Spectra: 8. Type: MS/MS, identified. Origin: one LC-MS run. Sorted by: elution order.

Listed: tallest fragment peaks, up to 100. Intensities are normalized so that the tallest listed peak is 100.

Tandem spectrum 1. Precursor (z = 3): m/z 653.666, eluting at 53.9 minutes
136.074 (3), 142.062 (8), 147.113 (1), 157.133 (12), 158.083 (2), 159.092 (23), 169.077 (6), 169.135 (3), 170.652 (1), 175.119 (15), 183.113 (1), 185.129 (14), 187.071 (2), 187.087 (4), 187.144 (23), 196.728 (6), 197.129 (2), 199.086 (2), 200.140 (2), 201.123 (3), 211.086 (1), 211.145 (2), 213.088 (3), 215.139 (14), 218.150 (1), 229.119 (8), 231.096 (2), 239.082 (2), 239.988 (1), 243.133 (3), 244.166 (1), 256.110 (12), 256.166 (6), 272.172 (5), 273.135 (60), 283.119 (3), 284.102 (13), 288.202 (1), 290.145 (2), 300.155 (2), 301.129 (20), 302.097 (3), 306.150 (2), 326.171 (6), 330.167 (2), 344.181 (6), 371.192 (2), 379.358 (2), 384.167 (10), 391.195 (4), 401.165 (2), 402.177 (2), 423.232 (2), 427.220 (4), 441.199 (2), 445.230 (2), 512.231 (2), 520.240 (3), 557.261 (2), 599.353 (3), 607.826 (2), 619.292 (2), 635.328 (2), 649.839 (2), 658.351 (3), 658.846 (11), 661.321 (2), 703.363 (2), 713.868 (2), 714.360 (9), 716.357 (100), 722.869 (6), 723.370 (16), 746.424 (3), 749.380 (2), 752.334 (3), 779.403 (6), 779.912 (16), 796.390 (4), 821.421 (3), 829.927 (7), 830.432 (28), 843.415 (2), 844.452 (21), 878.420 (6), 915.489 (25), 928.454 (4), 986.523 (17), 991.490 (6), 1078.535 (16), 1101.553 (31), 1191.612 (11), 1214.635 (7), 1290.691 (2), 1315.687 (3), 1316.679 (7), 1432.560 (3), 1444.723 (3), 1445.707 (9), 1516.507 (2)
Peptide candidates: {"NWTIETLDAAKPVETDR": 0.99}
Intensity explained: 65% | Observed mass: 1957.976 Da
Fragment annotation:
y1 175.12
y2 290.15
y3 391.20
y4 520.24
y6 716.36
y7 844.45
y8 915.49
y9 986.52
y10 1101.55
y11 1214.64
y11++ 607.83
y12 1315.69
y12++ 658.35
y13 1444.72
y13++ 722.87
y14++ 779.40
y15++ 829.93
b2 301.13
b3 402.18
y12-NH3++ 649.84
y13-H2O++ 713.87
y13-NH3++ 714.36
y15-NH3++ 821.42
b2-H2O 283.12
b2-NH3 284.10
b3-H2O 384.17
a2 273.14
internal PV-CO 169.14
internal DA 187.07
internal TI-CO 187.14
internal PV 197.13
internal AK 200.14
internal LD-CO 201.12
internal ET-H2O 213.09
internal TI 215.14
internal LD 229.12
internal ET 231.10
internal IE 243.13
internal LDA 300.16
internal PVE 326.17
internal TLD 330.17
internal TIE 344.18
internal LDAA 371.19
internal PVET 427.22
internal TIET 445.23
imm W 159.09

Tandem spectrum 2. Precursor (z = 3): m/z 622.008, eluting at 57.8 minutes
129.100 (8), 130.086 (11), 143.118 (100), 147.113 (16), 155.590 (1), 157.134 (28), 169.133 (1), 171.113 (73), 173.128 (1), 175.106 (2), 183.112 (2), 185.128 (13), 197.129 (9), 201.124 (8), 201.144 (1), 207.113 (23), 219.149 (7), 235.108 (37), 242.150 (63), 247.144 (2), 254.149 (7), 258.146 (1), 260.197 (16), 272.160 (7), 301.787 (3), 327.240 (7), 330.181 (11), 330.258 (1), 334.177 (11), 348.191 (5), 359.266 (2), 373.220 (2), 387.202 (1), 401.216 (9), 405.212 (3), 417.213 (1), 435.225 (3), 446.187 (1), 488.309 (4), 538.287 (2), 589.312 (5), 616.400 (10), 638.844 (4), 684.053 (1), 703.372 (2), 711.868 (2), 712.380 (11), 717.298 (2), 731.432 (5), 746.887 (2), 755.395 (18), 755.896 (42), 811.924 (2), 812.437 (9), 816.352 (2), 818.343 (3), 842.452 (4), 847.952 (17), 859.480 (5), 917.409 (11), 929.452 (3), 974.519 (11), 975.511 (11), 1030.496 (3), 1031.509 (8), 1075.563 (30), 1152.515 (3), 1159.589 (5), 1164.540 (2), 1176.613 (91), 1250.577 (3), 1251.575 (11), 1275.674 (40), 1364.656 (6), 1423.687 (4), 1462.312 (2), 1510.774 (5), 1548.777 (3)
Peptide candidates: {"GLAISFVTTDQDKEVLK": 0.99}
Intensity explained: 75% | Observed mass: 1863.002 Da
Fragment annotation:
y1 147.11
y2 260.20
y3 359.27
y4 488.31
y5 616.40
y6 731.43
y7 859.48
y8 974.52
y9 1075.56
y9++ 538.29
y10 1176.61
y11 1275.67
y12++ 711.87
y13++ 755.40
y14++ 811.92
b2 171.11
b3 242.15
y1-NH3 130.09
y7-NH3 842.45
y10-NH3 1159.59
y12-NH3++ 703.37
y13-NH3++ 746.89
a2 143.12
internal LA-CO 157.13
internal IS-CO 173.13
internal IS-H2O 183.11
internal LA 185.13
internal IS 201.12
internal SF-CO 207.11
internal FV-CO 219.15
internal SF 235.11
internal FV 247.14
internal AIS-H2O 254.15
internal KE 258.15
internal AIS 272.16
internal ISF-H2O 330.18
internal SFV 334.18
internal ISF 348.19
internal SFVT 435.23
internal TTDQ 446.19

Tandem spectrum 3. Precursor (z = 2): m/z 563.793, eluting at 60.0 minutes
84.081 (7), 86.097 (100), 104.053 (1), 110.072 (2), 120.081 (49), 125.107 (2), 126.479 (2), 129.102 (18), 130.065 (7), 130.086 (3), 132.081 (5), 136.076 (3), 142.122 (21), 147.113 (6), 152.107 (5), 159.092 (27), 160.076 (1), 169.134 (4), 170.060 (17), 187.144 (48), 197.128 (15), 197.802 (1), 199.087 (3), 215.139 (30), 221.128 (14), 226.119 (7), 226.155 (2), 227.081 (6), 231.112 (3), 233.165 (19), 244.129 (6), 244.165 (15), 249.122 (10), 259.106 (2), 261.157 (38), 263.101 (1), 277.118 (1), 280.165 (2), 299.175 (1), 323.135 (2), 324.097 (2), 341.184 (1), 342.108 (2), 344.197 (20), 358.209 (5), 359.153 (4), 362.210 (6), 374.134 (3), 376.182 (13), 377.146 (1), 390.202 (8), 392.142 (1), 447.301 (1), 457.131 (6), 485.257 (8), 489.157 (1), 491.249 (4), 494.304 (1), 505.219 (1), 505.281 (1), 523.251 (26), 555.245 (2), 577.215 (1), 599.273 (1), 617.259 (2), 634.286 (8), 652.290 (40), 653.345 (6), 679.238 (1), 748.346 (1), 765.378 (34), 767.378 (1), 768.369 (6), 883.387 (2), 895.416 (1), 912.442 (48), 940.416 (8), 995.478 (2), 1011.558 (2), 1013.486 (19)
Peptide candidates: {"ITFLEFDNK": 0.99}
Intensity explained: 73% | Observed mass: 1125.571 Da
Fragment annotation:
y1 147.11
y2 261.16
y3 376.18
y4 523.25
y5 652.29
y6 765.38
y7 912.44
y8 1013.49
b2 215.14
b3 362.21
y1-H2O 129.10
y1-NH3 130.09
y2-NH3 244.13
y3-NH3 359.15
y5-H2O 634.29
y6-NH3 748.35
y7-NH3 895.42
y8-H2O 995.48
b2-H2O 197.13
b3-H2O 344.20
a2 187.14
internal TF-CO 221.13
internal TF-H2O 231.11
internal TF 249.12
internal EF-H2O 259.11
internal FD 263.10
internal EF 277.12
internal EFD-H2O 374.13
internal FDN 377.15
internal FLE 390.20
internal EFD 392.14
internal TFLE 491.25
imm K-NH3 84.08
imm L/I 86.10
imm F 120.08

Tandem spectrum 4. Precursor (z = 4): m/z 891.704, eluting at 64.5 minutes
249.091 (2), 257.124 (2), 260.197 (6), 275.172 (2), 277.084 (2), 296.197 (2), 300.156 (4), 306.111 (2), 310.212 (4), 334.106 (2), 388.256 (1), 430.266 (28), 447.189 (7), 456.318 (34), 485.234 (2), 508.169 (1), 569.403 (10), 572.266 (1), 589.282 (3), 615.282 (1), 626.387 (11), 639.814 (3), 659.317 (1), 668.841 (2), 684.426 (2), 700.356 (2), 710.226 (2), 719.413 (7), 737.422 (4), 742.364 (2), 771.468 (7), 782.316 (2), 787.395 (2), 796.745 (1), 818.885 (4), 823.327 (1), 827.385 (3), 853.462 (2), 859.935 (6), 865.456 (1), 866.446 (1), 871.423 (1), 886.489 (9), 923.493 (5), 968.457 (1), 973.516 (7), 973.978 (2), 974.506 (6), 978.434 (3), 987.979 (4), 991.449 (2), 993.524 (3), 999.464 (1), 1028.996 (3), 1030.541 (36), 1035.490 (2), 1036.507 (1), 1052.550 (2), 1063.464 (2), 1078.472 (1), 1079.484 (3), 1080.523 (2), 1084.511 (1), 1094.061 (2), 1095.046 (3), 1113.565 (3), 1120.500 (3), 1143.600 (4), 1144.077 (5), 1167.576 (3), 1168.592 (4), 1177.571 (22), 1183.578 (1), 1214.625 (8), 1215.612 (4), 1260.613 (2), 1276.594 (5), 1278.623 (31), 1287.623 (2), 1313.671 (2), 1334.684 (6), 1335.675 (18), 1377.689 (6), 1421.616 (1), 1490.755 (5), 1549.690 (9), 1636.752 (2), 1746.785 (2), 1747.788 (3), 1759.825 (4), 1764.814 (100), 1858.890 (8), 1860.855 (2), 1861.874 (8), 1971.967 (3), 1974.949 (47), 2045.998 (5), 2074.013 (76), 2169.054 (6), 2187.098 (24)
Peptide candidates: {"SKPSSGGVSPAEVHNSDQPLVLVTM[Oxidation]GSDSDLPVLK": 0.99}
Intensity explained: 69% | Observed mass: 3562.787 Da
Fragment annotation:
y2 260.20
y4 456.32
y5 569.40
y6 684.43
y7 771.47
y8 886.49
y9 973.52
y10 1030.54
y11 1177.57
y11++ 589.28
y12 1278.62
y12++ 639.81
y13 1377.69
y14 1490.76
b8 700.36
b9 787.40
b12 1084.51
b13 1183.58
b17 1636.75
b17++ 818.89
b18 1764.81
b19 1861.87
b20 1974.95
b20++ 987.98
b21 2074.01
b22 2187.10
b22++ 1094.06
b23++ 1143.60
y12-CH4SO 1214.63
y12-H2O 1260.61
y21-H2O++ 1113.57
b10-H2O 866.45
b18-H2O 1746.79
b18-NH3 1747.79
b21-NH3++ 1029.00
b26-NH3++ 1287.62
internal TM[Oxidation] 249.09
internal AEV 300.16
internal TM[Oxidation]G 306.11
internal PLV 310.21
internal PSSGGV 485.23

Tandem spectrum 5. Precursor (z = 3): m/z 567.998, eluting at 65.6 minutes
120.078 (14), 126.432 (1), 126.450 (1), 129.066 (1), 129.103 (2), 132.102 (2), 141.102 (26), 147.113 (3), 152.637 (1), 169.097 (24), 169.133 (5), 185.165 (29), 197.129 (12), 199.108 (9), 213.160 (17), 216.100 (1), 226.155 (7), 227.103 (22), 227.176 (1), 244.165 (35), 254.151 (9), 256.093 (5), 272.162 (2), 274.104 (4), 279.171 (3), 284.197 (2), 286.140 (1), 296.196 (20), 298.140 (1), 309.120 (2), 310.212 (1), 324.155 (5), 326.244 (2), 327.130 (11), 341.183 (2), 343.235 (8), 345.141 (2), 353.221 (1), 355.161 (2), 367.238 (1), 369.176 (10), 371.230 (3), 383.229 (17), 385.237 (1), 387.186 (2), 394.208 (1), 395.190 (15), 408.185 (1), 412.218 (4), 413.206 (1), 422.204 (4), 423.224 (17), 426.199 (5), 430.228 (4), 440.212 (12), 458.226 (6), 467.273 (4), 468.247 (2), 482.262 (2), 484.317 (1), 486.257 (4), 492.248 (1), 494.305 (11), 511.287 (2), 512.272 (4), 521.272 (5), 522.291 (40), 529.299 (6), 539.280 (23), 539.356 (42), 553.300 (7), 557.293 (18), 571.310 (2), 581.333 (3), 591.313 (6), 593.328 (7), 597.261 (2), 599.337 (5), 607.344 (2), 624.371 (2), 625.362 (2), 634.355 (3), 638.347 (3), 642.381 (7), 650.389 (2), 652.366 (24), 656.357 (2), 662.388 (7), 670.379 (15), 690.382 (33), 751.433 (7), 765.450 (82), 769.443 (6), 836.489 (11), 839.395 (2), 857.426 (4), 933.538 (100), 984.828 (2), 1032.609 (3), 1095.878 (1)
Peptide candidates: {"LVADGTIVPAPEPVVPK": 0.99}
Intensity explained: 76% | Observed mass: 1700.972 Da
Fragment annotation:
y1 147.11
y2 244.17
y3 343.24
y5 539.36
y7 765.45
y7++ 383.23
y8 836.49
y9 933.54
y9++ 467.27
y10 1032.61
b2 213.16
b3 284.20
b6 557.29
b7 670.38
b8 769.44
y1-H2O 129.10
y2-H2O 226.16
y6-H2O 650.39
b6-H2O 539.28
b7-H2O 652.37
b8-H2O 751.43
a2 185.17
a6 529.30
a7 642.38
internal PA-CO 141.10
internal PA 169.10
internal VP-CO 169.13
internal VP 197.13
internal PE-CO 199.11
internal PE 227.10
internal GTI-H2O 254.15
internal DGT-H2O 256.09
internal GTI 272.16
internal DGT 274.10
internal VAD 286.14
internal PVV 296.20
internal APE 298.14
internal IVP 310.21
internal PEP 324.16
internal ADGT 345.14
internal GTIV 371.23
internal DGTI 387.19
internal PAPE 395.19
internal PEPV 423.22
internal PAPEP 492.25
internal PEPVV 522.29
internal PAPEPV 591.31

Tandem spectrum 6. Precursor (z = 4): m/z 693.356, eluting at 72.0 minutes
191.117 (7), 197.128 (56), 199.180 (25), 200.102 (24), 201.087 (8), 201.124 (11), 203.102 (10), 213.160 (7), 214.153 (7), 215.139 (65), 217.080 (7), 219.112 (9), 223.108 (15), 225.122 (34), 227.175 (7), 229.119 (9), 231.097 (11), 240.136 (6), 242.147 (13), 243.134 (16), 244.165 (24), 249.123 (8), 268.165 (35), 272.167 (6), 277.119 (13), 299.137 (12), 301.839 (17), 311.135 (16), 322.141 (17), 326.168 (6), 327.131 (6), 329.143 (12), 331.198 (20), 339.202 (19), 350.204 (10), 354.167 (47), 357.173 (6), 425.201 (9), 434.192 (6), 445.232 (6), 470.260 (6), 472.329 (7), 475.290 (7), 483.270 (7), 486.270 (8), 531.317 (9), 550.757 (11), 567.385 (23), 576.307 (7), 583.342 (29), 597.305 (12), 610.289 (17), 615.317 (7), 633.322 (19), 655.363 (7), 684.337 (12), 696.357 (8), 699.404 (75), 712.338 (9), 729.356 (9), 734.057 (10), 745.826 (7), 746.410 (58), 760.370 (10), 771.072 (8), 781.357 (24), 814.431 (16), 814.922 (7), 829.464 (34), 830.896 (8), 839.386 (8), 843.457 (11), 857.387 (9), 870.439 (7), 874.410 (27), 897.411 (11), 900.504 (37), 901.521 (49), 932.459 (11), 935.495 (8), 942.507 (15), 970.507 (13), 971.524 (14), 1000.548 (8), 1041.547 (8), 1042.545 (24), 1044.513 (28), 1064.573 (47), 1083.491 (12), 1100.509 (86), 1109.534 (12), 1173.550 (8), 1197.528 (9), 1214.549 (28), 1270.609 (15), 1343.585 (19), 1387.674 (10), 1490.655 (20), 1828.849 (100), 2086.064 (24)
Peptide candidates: {"LLGAEVYPVPAVAFENPENYNHQAK": 0.90}
Intensity explained: 35% | Observed mass: 2769.395 Da
Fragment annotation:
y4 483.27
y5 597.31
y6 760.37
y7 874.41
y9 1100.51
y9++ 550.76
y10 1214.55
y11 1343.59
y12 1490.66
y12++ 745.83
y13++ 781.36
y14++ 830.90
y16 1828.85
y16+++ 610.29
b2 227.18
b6 583.34
b7 746.41
b8 843.46
y2-NH3 201.12
y7-NH3 857.39
y9-NH3 1083.49
y10-NH3 1197.53
a2 199.18
internal LGA 242.15
internal VPA 268.17
internal PAVA 339.20
internal GAEV 357.17
internal PAVAF 486.27

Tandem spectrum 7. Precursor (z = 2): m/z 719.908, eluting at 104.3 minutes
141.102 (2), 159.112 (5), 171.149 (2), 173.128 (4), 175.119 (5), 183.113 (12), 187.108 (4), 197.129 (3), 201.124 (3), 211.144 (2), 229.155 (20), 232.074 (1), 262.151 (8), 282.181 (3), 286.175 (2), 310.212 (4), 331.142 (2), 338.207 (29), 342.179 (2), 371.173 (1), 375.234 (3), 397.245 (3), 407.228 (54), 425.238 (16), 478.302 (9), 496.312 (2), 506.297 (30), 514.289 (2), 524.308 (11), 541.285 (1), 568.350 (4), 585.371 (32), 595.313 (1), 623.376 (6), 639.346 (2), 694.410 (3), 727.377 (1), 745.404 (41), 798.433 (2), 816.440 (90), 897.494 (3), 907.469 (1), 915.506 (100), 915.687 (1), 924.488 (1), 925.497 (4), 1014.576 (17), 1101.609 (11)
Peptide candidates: {"[Gln->pyro-Glu]-QILSVVAC[Carbamidomethyl]PLLSR": 0.99}
Intensity explained: 91% | Observed mass: 1437.801 Da
Fragment annotation:
y1 175.12
y2 262.15
y3 375.23
y5 585.37
y6 745.40
y7 816.44
y8 915.51
y9 1014.58
y10 1101.61
b3 338.21
b4 425.24
b5 524.31
b6 623.38
b7 694.41
y5-NH3 568.35
y7-H2O 798.43
y8-H2O 897.49
b4-H2O 407.23
b5-H2O 506.30
a2 197.13
a3 310.21
a4 397.25
a5 496.31
internal SV-CO 159.11
internal LS-CO 173.13
internal LS-H2O 183.11
internal SV 187.11
internal LS 201.12
internal PL 211.14
internal AC[Carbamidomethyl] 232.07
internal SVV 286.18
internal VAC[Carbamidomethyl] 331.14
internal C[Carbamidomethyl]PL 371.17

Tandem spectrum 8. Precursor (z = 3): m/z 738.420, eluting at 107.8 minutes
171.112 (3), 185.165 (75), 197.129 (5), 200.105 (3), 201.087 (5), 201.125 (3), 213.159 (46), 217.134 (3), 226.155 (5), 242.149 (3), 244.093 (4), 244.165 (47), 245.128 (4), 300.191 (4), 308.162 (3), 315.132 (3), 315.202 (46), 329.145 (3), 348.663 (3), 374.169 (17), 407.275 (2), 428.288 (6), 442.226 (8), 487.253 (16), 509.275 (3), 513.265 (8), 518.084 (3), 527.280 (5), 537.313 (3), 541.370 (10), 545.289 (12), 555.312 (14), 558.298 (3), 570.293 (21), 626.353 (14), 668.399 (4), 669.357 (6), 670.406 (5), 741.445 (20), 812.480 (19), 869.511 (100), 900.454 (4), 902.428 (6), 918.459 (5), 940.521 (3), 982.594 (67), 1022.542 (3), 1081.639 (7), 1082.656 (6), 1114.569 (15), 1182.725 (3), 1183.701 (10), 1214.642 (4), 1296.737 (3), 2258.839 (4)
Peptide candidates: {"LVSSSAPFELTVIGAAELIAPK": 0.99}
Intensity explained: 78% | Observed mass: 2212.238 Da
Fragment annotation:
y2 244.17
y3 315.20
y4 428.29
y5 541.37
y6 670.41
y7 741.45
y8 812.48
y9 869.51
y10 982.59
y12 1182.73
b2 213.16
b3 300.19
b6 545.29
b9 918.46
y2-H2O 226.16
b6-H2O 527.28
b9-H2O 900.45
b11-H2O 1114.57
a2 185.17
internal IG 171.11
internal AE 201.09
internal TV 201.13
internal PF-CO 217.13
internal IGA 242.15
internal PF 245.13
internal GAAE 329.15
internal PFE 374.17
internal PFEL 487.25

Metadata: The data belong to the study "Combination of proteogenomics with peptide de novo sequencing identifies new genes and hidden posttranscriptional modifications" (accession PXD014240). Sample species: Sordaria macrospora. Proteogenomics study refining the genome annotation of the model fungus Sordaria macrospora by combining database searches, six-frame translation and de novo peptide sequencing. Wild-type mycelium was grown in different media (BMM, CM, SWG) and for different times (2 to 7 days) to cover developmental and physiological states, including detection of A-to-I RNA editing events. Enzymatic digestion was performed using trypsin.